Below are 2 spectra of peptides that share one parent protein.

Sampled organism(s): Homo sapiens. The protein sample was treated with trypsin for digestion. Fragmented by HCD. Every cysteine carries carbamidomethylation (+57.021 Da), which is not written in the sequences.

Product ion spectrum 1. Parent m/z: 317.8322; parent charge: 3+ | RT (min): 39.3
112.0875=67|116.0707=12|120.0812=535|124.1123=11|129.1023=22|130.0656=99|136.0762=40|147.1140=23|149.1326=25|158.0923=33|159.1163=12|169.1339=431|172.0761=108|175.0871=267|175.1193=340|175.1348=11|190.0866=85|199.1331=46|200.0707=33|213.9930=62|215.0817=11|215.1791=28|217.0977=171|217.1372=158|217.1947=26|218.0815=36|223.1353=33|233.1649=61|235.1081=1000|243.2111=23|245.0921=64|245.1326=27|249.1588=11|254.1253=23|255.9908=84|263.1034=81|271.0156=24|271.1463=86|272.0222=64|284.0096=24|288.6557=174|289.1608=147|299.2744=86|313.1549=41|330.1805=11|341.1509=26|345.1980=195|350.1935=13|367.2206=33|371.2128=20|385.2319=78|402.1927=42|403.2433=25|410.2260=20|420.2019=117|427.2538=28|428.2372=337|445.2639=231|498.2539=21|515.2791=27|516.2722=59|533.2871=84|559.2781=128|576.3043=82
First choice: DFLMGGRR
Est. probability: 0.95
Fragment annotation: y1 = 175.1193, y4 = 445.2639, y4^2+ = 223.1353, y5 = 576.3043, y5^2+ = 288.6557, y6^2+ = 345.1980, b2 = 263.1034, y1-NH3 = 158.0923, y3-NH3 = 371.2128, y4-H2O = 427.2538, y4-NH3 = 428.2372, y5-NH3 = 559.2781, b2-H2O = 245.0921, a2 = 235.1081, int. LM-CO = 217.1372, int. LM = 245.1326, int. MGGR = 402.1927, immonium R-NH3 = 112.0875, immonium F = 120.0812

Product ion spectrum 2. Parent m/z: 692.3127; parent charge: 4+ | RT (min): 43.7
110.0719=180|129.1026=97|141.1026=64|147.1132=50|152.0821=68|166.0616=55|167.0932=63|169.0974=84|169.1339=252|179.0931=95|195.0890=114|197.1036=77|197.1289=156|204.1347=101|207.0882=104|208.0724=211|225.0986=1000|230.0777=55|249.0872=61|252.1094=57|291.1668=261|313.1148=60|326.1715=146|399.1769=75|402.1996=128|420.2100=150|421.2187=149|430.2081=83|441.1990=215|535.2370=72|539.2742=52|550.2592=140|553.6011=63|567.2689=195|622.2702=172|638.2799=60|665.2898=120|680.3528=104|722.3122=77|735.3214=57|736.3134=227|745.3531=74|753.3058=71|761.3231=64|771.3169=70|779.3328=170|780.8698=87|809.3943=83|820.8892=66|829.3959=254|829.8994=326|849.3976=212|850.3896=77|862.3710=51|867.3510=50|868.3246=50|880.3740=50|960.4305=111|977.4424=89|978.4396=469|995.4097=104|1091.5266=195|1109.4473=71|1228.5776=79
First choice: SHPVEDGGTDNPAFNHIELNSDQ(deam)SGK
Est. probability: 0.99
Fragment annotation: y1 = 147.1132, y2 = 204.1347, y3 = 291.1668, y4 = 420.2100, y5 = 535.2370, y6 = 622.2702, y7 = 736.3134, y8 = 849.3976, y9 = 978.4396, y10 = 1091.5266, y11 = 1228.5776, y13^2+ = 745.3531, y14^2+ = 780.8698, y15^2+ = 829.3959, b2 = 225.0986, b4 = 421.2187, b5 = 550.2592, b6 = 665.2898, b7 = 722.3122, b8 = 779.3328, b9 = 880.3740, b10 = 995.4097, b11 = 1109.4473, y1-H2O = 129.1026, y4-H2O = 402.1996, y9-H2O = 960.4305, y15-NH3^2+ = 820.8892, b2-H2O = 207.0882, b8-H2O = 761.3231, b9-H2O = 862.3710, a2 = 197.1036, int. PA-CO = 141.1026, int. PA = 169.0974, int. PV-CO = 169.1339, int. PV = 197.1289, int. DN = 230.0777, int. NH = 252.1094, int. PVE = 326.1715, int. FNH = 399.1769, int. NPAF = 430.2081, int. PVED = 441.1990, int. PAFNH = 567.2689, int. PAFNHI = 680.3528, immonium H = 110.0719, y15^2+ M+1 = 829.8994

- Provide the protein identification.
  Sodium-coupled monocarboxylate transporter 1 (SLC5A8, Q8N695).

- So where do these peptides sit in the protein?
  DFLMGGRR (44-51), SHPVEDGGTDNPAFNHIELNSDQSGK (579-604).

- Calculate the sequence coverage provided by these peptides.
  34 of 610 residues covered (6%).